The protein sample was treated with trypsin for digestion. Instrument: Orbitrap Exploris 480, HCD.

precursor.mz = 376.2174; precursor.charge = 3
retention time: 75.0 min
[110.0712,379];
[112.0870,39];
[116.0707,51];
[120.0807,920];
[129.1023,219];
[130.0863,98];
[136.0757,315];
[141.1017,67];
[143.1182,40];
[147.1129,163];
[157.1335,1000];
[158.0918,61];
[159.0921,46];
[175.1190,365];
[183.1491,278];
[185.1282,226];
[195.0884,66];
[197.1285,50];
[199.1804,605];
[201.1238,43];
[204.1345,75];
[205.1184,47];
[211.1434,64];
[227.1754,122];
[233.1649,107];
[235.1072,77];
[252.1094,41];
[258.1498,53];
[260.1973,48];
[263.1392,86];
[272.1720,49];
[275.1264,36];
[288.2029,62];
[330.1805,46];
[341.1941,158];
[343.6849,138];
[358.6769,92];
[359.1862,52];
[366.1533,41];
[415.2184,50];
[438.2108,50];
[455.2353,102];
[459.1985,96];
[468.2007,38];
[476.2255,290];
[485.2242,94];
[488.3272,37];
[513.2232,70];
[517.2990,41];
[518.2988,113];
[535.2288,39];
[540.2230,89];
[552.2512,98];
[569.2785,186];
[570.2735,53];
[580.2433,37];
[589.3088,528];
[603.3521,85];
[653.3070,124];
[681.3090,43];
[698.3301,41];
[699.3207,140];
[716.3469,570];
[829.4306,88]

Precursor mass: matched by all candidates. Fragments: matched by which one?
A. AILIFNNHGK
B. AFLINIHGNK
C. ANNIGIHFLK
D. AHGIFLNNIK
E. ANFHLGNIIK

Select A (AILIFNNHGK). Matched b and y ions per candidate: 10 for A, 2 for B, 3 for C, 2 for D and 2 for E.

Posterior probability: 0.99
Ion assignments: {"110.0712": "imm. H", "120.0807": "imm. F", "129.1023": "y1-H2O", "130.0863": "y1-NH3", "147.1129": "y1", "157.1335": "a2", "185.1282": "b2", "195.0884": "int. HG", "199.1804": "int. IL-CO", "204.1345": "y2", "227.1754": "int. IL", "252.1094": "int. NH", "341.1941": "y3", "358.6769": "y6(2+)", "366.1533": "int. NNH", "415.2184": "y7(2+)", "438.2108": "y4-NH3", "455.2353": "y4", "513.2232": "int. FNNH", "552.2512": "y5-NH3", "569.2785": "y5", "699.3207": "y6-NH3", "716.3469": "y6", "829.4306": "y7"}